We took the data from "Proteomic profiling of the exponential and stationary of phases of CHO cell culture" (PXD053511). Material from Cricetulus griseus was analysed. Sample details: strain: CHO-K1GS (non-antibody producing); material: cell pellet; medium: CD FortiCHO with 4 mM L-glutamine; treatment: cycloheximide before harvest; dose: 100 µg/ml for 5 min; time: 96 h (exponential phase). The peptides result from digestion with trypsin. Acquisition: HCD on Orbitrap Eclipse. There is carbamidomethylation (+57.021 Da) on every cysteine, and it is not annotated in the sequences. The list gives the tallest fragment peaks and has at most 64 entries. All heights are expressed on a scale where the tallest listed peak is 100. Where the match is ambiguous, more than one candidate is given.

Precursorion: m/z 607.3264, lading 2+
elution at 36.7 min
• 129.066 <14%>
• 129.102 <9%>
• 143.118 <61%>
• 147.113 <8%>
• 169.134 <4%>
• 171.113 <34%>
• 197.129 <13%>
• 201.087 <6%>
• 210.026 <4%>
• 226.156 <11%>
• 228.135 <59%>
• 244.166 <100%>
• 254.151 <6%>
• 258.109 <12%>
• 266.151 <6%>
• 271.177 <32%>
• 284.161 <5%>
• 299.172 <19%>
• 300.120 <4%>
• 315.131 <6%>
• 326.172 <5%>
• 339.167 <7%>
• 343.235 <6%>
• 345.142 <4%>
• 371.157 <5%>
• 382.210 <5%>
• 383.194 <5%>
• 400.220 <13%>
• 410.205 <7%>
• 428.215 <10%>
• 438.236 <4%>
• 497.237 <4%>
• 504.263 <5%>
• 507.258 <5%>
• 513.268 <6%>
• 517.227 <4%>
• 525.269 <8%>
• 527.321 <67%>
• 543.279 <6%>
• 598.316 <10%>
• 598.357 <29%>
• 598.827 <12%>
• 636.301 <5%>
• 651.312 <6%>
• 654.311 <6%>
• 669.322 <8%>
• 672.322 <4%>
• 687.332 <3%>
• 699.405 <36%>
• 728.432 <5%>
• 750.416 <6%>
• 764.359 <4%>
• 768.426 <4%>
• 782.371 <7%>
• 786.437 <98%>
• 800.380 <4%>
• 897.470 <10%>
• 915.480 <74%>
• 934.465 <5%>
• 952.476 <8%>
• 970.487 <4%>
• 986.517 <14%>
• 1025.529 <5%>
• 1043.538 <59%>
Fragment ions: 244.166 (y2), 786.437 (y8), 915.480 (y9), 527.321 (y5), 143.118 (a2), 228.135 (b3), 1043.538 (y11), 699.405 (y7), 171.113 (b2), 271.177 (a4), 598.357 (y6), 299.172 (b4), 129.066 (int. GA), 986.517 (y10), 400.220 (a5), 197.129 (int. VP), 258.109 (int. GAE), 226.156 (y2-H2O), 897.470 (y9-H2O), 428.215 (b5), 598.316 (p-H2O++), 129.102 (y1-H2O), 952.476 (b11-H2O), 147.113 (y1), 669.322 (b8-H2O), 410.205 (b5-H2O), 201.087 (int. AE), 266.151 (int. PSV-H2O), 513.268 (y11-H2O++), 343.235 (y3), 284.161 (int. PSV), 1025.529 (y11-H2O), 169.134 (int. VP-CO), 497.237 (b6-H2O), 970.487 (b11), 345.142 (int. GAES), 768.426 (y8-H2O), 687.332 (b8)
Suggested sequence: GLGAESTAPSVPK (firm)
Molecular formula: C52H88N14O19 | Theoretical neutral mass: 1212.6350 Da | Explained intensity: 86% | Cleavages seen: 10 of 12 | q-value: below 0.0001 | Protein's organism: Cricetulus griseus | Observed mass: 1212.638 Da | Residues whose order the peaks leave open: G1-L2, P9-S10